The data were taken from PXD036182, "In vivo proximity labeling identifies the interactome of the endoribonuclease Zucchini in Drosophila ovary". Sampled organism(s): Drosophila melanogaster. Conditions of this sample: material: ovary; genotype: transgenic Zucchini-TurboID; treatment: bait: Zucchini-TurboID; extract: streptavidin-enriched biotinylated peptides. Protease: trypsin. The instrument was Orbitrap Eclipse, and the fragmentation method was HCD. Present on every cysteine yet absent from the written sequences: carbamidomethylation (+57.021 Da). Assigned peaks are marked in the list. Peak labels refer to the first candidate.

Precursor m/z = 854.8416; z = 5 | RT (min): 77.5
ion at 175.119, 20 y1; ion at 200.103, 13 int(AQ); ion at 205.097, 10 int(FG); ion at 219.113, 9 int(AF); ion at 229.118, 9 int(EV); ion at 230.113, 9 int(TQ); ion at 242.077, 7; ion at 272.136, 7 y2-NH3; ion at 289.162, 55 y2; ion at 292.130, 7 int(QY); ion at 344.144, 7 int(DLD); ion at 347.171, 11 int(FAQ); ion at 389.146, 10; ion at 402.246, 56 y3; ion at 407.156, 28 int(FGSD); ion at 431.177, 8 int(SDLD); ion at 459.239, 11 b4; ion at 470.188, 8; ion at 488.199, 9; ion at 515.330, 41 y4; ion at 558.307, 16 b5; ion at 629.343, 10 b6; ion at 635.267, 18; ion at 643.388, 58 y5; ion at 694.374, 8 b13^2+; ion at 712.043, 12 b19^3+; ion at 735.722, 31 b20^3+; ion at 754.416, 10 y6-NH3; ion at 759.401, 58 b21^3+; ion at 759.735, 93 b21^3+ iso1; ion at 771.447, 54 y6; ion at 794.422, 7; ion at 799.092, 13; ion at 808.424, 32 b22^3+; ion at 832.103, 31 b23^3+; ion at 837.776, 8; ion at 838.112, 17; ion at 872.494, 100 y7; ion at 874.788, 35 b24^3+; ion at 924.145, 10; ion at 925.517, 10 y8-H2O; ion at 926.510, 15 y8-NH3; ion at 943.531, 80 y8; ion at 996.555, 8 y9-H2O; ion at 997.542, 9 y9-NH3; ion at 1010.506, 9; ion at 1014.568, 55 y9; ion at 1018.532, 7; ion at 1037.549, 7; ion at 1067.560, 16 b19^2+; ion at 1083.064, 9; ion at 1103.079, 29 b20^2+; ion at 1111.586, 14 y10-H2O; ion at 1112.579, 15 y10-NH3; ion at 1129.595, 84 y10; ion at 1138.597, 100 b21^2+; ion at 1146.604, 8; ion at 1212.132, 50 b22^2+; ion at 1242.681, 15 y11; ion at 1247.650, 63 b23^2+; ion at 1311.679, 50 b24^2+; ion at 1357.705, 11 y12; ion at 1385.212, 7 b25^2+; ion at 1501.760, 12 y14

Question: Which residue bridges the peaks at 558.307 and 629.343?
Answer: The separation is 71.036, consistent with alanine (A) at residue mass 71.037.

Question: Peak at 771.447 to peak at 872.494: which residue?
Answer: Delta = 101.047; match: threonine (T) (residue mass 101.048).

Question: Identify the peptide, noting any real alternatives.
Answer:
  AMKQVAGSMKLELAQYREVAAFAQFGSDLDAATQQLLNR (0.99)

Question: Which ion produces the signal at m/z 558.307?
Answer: Peak m/z 558.307 -> b5: the first 5 residues (AMKQV), charge 1+.

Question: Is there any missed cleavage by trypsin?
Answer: Missed sites: 3, after K3, K10 and R17.

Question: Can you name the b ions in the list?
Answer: b4, b5, b6, b13, b19, b20, b21, b22, b23, b24 and b25.

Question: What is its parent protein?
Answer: ATP synthase subunit alpha, mitochondrial (blw, P35381), residues 424 to 462.